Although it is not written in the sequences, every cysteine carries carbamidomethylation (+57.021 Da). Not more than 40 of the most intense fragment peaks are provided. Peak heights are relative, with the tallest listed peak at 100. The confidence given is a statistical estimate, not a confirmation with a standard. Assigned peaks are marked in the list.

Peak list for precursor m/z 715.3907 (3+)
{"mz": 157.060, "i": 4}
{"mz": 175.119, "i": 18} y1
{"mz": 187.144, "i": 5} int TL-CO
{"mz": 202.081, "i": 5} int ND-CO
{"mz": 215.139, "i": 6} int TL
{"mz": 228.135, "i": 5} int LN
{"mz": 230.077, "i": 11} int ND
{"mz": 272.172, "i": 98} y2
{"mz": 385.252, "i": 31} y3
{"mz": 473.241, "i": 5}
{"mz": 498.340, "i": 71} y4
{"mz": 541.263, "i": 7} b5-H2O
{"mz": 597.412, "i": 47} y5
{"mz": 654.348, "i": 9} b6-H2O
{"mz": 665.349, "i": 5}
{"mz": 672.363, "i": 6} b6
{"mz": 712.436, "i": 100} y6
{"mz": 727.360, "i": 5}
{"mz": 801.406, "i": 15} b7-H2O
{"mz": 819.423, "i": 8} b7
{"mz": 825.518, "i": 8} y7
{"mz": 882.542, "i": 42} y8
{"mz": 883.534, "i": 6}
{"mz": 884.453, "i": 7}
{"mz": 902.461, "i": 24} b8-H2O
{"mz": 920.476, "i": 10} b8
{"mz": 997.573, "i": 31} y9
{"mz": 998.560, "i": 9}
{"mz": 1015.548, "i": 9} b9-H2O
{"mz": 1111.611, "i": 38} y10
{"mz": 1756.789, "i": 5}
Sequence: ETAKELFTLNDGLDVLIPR
Match confidence: very strong, 99%
Could also be: none close
PTMs: none
Molecular formula: C96H158N24O31
Precursor error: -1.0 ppm
Bond coverage: 13 of 18
Source protein: Gamma-glutamyl phosphate reductase (proA, P39821)
Organism: Bacillus subtilis

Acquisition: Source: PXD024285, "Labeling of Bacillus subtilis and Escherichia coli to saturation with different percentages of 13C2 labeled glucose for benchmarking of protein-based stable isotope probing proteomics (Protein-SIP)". The study covers Escherichia coli and Bacillus subtilis subsp. subtilis 6051-HGW. Cell pellets lysed in SDS/DTT buffer at 95 °C, FASP tryptic digestion; 400-800 ng peptides on C18 precolumn and 50 cm PepMap C18 column, 140 min gradient, Q Exactive Plus, MS1 resolution 70,000, data-dependent MS/MS. Conditions of this sample: strain: ATCC 6051; material: cells; medium: Bacillus minimal medium with glucose; treatment: glucose-2-13C labeling; dose: 0% 13C2 glucose (natural abundance). The sample was digested using trypsin. Instrument: Q Exactive Plus; fragmentation: HCD.